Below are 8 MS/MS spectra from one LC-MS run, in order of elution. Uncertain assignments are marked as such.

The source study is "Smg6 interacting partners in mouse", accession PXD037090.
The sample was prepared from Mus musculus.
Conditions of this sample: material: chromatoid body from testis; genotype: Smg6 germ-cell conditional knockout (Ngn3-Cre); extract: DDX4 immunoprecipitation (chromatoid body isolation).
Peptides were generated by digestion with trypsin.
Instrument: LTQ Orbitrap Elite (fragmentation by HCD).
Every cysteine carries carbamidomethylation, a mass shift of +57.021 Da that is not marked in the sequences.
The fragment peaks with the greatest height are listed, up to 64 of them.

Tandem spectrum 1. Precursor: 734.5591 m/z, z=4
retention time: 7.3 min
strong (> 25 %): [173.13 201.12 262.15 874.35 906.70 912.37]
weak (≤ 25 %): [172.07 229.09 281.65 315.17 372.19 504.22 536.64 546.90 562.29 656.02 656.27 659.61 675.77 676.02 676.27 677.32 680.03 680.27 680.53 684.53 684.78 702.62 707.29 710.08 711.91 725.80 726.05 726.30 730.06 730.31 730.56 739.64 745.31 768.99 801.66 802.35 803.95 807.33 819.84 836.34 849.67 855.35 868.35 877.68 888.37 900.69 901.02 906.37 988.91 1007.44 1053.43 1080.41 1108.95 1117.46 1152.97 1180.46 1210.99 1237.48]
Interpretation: SLNGGSDAQESNHPQHN[-17.0265]GDSNEDGKDSR
Match confidence: 65%
Ions assigned: 172.07 is int(NG); 173.13 is a2; 201.12 is b2; 229.09 is int(NGG); 262.15 is y2; 281.65 is y5++; 315.17 is b3; 372.19 is b4; 504.22 is y9++; 546.90 is y15+++; 562.29 is y5; 656.02 is y25++++; 656.27 is y25++++ iso1; 659.61 is y18+++; 677.32 is y6; 684.53 is y26++++; 684.78 is y26++++ iso1; 702.62 is y19+++; 707.29 is y13++; 730.06 is precursor-H2O++++; 730.31 is precursor-NH3++++; 730.56 is precursor-NH3++++ iso1; 745.31 is y20+++; 768.99 is y21+++; 807.33 is y22+++; 819.84 is y15++; 836.34 is y23+++; 855.35 is y24+++; 874.35 is y25+++; 888.37 is y16++; 912.37 is y26+++; 988.91 is y18++; 1007.44 is y9; 1053.43 is y19++; 1108.95 is y20-NH3++; 1117.46 is y20++

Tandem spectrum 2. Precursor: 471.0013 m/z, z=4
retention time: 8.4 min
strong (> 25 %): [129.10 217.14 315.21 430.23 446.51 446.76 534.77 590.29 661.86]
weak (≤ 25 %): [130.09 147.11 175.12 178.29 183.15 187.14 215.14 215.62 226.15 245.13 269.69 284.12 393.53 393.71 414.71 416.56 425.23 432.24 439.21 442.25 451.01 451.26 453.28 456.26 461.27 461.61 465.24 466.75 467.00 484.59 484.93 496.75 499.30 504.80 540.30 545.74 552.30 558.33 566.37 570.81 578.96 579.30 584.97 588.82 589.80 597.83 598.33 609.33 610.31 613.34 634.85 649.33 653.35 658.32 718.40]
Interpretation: GGIKPIPKHS[+79.9663]PMKPGEK
Match confidence: 85%
Mods: phosphorylation on S10 | Error: +0.9 ppm | Matched intensity: 49% | Backbone bonds with an ion: 7 of 16 | Species: Mus musculus | Residues the ladder does not order: G1-P5, P7-K8, H9-S10, P11-M12, P14-E16
Ions assigned: 129.10 is y1-H2O; 130.09 is y1-NH3; 147.11 is y1; 215.62 is y4++; 284.12 is int(PGE); 393.71 is y7++; 430.23 is y4; 439.21 is y11+++; 446.51 is precursor-H3PO4++++; 446.76 is precursor-H3PO4++++ iso1; 453.28 is b5; 484.59 is b13+++; 484.93 is b13+++ iso1; 496.75 is y9-H3PO4++; 499.30 is b10-H3PO4++; 545.74 is y9++; 558.33 is y5; 566.37 is b6; 578.96 is b16+++; 579.30 is b16+++ iso1; 609.33 is y11-H3PO4++; 613.34 is b12-H3PO4++; 658.32 is y11++

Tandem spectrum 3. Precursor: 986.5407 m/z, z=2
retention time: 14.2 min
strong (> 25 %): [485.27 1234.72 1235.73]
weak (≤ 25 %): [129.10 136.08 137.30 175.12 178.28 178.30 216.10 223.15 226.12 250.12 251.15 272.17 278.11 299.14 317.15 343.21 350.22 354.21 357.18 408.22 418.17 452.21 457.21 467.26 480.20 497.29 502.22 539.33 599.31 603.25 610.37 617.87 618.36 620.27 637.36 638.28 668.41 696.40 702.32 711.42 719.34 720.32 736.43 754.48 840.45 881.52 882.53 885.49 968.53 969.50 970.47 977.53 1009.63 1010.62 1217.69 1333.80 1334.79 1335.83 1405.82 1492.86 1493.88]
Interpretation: TTNYSAVPQKQTLPVAPR selected as M+1
Match confidence: 85%
Other possibilities: TTNYSAVPQ[+0.9840]KQTLPVAPR 15%
The extra dalton could be deamidation or an isotope peak.
Mods: none | Matched intensity: 53% | Backbone bonds with an ion: 9 of 17 | Species: Mus musculus | Residues the ladder does not order: T1-N3, S5-A6, P8-K10, Q11-L13, P14-V15
Ions assigned, assuming the first: 136.08 is imm(Y); 175.12 is y1; 272.17 is y2; 299.14 is b3-H2O; 317.15 is b3; 343.21 is y3; 354.21 is int(PQK); 452.21 is a4; 480.20 is b4; 539.33 is y5; 617.87 is y11++; 618.36 is y11++ iso1; 620.27 is b6-H2O; 638.28 is b6; 719.34 is b7-H2O; 720.32 is b7-NH3; 881.52 is y8; 882.53 is y8 iso1; 977.53 is precursor-NH3++; 1217.69 is y11-NH3; 1234.72 is y11; 1235.73 is y11 iso1; 1333.80 is y12

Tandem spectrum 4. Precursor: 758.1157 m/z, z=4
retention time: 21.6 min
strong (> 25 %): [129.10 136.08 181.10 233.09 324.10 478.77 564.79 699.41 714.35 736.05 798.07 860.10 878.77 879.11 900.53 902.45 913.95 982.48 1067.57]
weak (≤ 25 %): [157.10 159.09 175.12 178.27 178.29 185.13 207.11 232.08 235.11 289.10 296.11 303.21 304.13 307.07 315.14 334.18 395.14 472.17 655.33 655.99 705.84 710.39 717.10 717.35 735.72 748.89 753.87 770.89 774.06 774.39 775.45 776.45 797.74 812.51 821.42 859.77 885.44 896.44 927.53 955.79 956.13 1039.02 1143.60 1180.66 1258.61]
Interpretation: YCAGWADKIHGQTIPSDGDIFTYTRR selected as M+1
Match confidence: 99%
Mods: only the fixed ones | Matched intensity: 65% | Backbone bonds with an ion: 17 of 25 | Species: Mus musculus | Residues the ladder does not order: P15-D17, G18-D19, I20-R25
Ions assigned: 136.08 is imm(Y); 159.09 is imm(W); 175.12 is y1; 232.08 is int(CA); 289.10 is int(CAG); 296.11 is a2; 315.14 is int(AGW); 324.10 is b2; 395.14 is b3; 472.17 is int(PSDGD); 478.77 is y7++; 564.79 is y9++; 655.33 is y17+++; 705.84 is y12-NH3++; 714.35 is y12++; 735.72 is y19+++; 736.05 is y19+++ iso1; 770.89 is y13++; 774.06 is y20+++; 774.39 is y20+++ iso1; 797.74 is y21+++; 798.07 is y21+++ iso1; 821.42 is y14++; 859.77 is y22+++; 860.10 is y22+++ iso1; 878.77 is y23+++; 879.11 is y23+++ iso1; 885.44 is y15++; 902.45 is y24+++; 913.95 is y16++; 955.79 is y25+++; 956.13 is y25+++ iso1; 982.48 is y17++; 1039.02 is y18++

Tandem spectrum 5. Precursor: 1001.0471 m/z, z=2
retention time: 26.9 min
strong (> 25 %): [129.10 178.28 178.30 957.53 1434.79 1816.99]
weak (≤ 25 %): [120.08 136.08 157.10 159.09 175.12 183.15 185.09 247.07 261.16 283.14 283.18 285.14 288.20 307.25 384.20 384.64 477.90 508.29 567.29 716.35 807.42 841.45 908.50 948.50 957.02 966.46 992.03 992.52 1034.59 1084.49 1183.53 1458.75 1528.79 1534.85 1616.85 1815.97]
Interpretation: SPPGQVTEAVKVAIDLGYR selected as M+1
Match confidence: 90%
Mods: none | Matched intensity: 34% | Backbone bonds with an ion: 7 of 18 | Species: Mus musculus | Residues the ladder does not order: P3-V6, T7-V10, K11-V12, A13-D15, L16-Y18
Ions assigned: 136.08 is imm(Y); 157.10 is a2; 175.12 is y1; 185.09 is b2; 283.14 is int(PGQ); 508.29 is y4; 807.42 is y7; 908.50 is y17++; 957.02 is y18++; 957.53 is y18++ iso1; 992.03 is precursor-NH3++; 1034.59 is y9; 1434.79 is y13; 1815.97 is y17

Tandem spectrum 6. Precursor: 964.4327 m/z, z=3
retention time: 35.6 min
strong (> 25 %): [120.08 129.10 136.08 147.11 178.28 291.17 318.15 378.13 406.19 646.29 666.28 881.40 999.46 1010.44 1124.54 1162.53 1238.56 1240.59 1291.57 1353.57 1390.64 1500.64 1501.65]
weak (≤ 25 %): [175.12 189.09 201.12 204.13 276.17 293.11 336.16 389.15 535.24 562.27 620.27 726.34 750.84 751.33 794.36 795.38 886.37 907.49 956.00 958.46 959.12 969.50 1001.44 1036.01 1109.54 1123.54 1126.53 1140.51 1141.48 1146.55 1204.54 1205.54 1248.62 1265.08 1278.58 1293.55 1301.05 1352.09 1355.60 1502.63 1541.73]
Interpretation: STFFKDCLYEVFDDLESKMEDSGK selected as M+1
Match confidence: 99%
Mods: only the fixed ones | Matched intensity: 68% | Backbone bonds with an ion: 22 of 23 | Species: Mus musculus | Residues the ladder does not order: S1-T2
Ions assigned: 120.08 is imm(F); 129.10 is y1-H2O; 136.08 is imm(Y); 147.11 is y1; 189.09 is b2; 204.13 is y2; 276.17 is int(FK); 291.17 is y3; 293.11 is int(YE); 318.15 is b3-H2O; 336.16 is b3; 378.13 is int(FDD); 389.15 is int(DCL); 406.19 is y4; 535.24 is y5; 562.27 is y10++; 646.29 is b10++; 666.28 is y6; 726.34 is b6; 750.84 is y13++; 794.36 is y7; 881.40 is y8; 886.37 is b7; 999.46 is b8; 1010.44 is y9; 1123.54 is y10; 1124.54 is y10 iso1; 1140.51 is y19++; 1162.53 is b9; 1204.54 is y20++; 1238.56 is y11; 1291.57 is b10; 1353.57 is y12; 1390.64 is b11; 1500.64 is y13; 1501.65 is y13 iso1

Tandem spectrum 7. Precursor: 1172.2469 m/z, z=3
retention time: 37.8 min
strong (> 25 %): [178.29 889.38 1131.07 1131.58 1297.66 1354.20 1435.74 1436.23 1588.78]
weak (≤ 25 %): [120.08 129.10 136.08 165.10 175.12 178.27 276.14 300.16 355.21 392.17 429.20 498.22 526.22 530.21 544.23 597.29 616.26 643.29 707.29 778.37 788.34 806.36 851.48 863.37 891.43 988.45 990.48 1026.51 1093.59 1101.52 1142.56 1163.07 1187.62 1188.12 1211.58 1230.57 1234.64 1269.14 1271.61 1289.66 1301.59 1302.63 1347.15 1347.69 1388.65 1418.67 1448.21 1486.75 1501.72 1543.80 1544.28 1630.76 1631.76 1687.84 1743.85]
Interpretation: LGEEDVYIGYLPLAHVLELSAELVCLSHGCR selected as M+2
Match confidence: 90%
Mods: only the fixed ones | Matched intensity: 59% | Backbone bonds with an ion: 22 of 30 | Species: Mus musculus | Residues the ladder does not order: L1-E3, P12-A14, H15-V16, C25-L26, S27-H28, G29-C30
Ions assigned: 136.08 is imm(Y); 175.12 is y1; 300.16 is b3; 392.17 is y3; 429.20 is b4; 526.22 is b5-H2O; 544.23 is b5; 616.26 is y5; 643.29 is b6; 788.34 is b7-H2O; 806.36 is b7; 889.38 is y7; 988.45 is y8; 990.48 is y17++; 1101.52 is y9; 1131.07 is y20++; 1131.58 is y20++ iso1; 1187.62 is y21++; 1188.12 is y21++ iso1; 1230.57 is y10; 1269.14 is y22++; 1297.66 is y23++; 1301.59 is y11; 1354.20 is y24++; 1388.65 is y12; 1435.74 is y25++; 1436.23 is y25++ iso1; 1501.72 is y13; 1630.76 is y14; 1631.76 is y14 iso1; 1743.85 is y15

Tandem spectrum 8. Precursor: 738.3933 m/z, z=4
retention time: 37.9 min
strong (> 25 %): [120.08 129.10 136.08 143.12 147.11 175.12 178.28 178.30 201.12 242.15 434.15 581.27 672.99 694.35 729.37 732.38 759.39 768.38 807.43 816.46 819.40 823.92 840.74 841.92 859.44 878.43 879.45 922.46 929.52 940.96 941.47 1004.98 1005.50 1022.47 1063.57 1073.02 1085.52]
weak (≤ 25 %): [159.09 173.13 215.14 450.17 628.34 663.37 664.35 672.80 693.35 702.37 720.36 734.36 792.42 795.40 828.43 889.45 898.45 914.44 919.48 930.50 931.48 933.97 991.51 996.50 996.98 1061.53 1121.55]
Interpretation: IQDALSTVLQYAEDVLSGKVSADNTVGR selected as M+1
Match confidence: 90%
Mods: none | Matched intensity: 27% | Backbone bonds with an ion: 11 of 27 | Species: Mus musculus | Residues the ladder does not order: I1-Q2, D3-S6, D14-V20, S21-G27
Ions assigned: 136.08 is imm(Y); 175.12 is y1; 242.15 is b2; 628.34 is b6; 729.37 is b7; 759.39 is y15++; 819.40 is y8; 823.92 is y16++; 828.43 is b8; 859.44 is y17++; 940.96 is y18++; 941.47 is y18++ iso1; 1004.98 is y19++; 1061.53 is y20++